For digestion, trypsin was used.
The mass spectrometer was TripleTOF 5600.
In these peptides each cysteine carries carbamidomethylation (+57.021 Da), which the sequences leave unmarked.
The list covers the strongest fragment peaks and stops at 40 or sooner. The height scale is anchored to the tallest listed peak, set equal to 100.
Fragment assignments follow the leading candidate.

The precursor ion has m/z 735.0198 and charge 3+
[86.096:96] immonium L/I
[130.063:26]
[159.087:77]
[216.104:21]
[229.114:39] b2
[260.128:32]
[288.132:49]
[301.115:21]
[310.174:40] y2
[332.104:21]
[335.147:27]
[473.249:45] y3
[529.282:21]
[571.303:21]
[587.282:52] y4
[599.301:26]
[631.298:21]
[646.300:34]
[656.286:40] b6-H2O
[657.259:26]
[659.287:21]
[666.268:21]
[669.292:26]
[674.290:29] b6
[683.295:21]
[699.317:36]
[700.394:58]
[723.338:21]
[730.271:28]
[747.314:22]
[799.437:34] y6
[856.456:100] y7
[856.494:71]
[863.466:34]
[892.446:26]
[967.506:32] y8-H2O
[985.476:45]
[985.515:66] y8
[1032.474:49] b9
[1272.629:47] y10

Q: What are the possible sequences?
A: IDTDTQWATWEGVLNYYK, almost certain, 99%

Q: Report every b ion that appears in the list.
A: b2, b6 and b9.